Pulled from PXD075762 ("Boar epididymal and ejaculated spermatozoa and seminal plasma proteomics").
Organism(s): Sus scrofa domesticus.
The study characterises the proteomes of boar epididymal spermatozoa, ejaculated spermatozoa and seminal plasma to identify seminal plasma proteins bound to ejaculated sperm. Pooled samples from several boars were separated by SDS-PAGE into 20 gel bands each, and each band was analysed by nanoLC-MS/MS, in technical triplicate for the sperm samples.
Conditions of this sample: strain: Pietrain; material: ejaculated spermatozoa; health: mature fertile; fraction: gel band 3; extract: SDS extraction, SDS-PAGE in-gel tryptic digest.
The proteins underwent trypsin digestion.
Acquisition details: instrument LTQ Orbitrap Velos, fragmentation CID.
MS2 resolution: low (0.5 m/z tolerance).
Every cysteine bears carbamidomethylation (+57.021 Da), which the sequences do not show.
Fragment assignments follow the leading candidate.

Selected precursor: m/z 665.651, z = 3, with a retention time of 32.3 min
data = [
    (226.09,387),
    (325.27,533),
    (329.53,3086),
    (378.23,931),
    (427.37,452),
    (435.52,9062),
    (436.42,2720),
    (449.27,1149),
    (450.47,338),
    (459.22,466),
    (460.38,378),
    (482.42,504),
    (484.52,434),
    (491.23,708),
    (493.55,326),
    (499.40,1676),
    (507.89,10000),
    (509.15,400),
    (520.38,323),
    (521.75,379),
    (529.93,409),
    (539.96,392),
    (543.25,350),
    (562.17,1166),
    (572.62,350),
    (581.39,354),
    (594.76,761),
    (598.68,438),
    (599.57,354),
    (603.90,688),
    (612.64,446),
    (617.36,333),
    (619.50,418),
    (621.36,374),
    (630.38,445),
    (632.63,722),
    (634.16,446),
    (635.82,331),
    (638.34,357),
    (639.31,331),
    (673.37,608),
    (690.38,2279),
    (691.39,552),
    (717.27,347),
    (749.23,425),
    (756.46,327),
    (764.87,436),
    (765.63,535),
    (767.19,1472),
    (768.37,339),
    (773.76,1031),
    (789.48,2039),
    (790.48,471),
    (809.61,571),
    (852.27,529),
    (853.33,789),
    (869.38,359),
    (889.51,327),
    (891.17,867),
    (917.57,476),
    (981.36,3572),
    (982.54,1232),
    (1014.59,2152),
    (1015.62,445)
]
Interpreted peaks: {"b3-H2O": 325.27, "y3": 378.23, "y4": 449.27, "y4 M+1": 450.47, "b8^2+": 491.23, "y9^2+": 507.89, "y5": 562.17, "b10^2+": 603.90, "y6-NH3": 673.37, "y6": 690.38, "y6 M+1": 691.39, "b13^2+": 773.76, "y7": 789.48, "y7 M+1": 790.48, "b14^2+": 809.61, "b15^2+": 889.51, "y15^2+": 891.17, "y8": 917.57, "b8": 981.36, "b8 M+1": 982.54, "y9": 1014.59, "y9 M+1": 1015.62}
Putative IDs:
1. TLKM[Oxidation]DCSEPQVQLACAK | near certain
Theoretical neutral mass: 1993.9271 Da
Backbone bonds with an ion: 9 of 16